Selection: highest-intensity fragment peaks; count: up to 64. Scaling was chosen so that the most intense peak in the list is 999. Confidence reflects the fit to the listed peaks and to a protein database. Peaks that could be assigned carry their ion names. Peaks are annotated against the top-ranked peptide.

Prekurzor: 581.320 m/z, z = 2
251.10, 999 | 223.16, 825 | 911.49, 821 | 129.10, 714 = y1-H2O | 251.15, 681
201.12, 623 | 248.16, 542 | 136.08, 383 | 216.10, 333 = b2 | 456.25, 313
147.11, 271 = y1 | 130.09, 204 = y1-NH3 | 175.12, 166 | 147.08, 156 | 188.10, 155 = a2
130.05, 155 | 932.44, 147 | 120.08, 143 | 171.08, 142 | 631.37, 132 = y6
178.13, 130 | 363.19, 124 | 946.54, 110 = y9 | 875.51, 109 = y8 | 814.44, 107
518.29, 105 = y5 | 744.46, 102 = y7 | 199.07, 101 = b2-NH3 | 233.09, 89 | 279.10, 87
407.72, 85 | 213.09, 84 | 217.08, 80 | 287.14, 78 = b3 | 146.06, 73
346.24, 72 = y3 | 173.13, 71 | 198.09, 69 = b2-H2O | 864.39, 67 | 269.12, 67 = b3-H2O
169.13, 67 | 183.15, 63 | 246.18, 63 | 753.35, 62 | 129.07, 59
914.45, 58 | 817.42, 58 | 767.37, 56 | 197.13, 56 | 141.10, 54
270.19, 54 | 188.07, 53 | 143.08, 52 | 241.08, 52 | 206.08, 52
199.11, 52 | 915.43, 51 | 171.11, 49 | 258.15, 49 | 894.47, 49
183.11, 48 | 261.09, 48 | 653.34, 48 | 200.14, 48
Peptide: NTAMLLGDAKK
Certainty: 99%
Modified residues: none
Formula: C49H88N14O16S
Calculated mass: 1160.6223 Da
Intensity explained: 24%
Bonds covered: 7 of 10
Protein match: NAD(P) transhydrogenase, mitochondrial (Nnt, Q61941)
Organism: Mus musculus
Neutral mass: 1160.625 Da
Peptide ends: one end was not made by the enzyme
Residues whose order the peaks leave open: N1-T2, G7-D8, A9-K10

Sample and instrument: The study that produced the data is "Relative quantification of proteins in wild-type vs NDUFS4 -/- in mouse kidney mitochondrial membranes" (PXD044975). Organism of origin: Mus musculus. The protease used was trypsin. MS instrument: Q Exactive HF | fragmentation: HCD.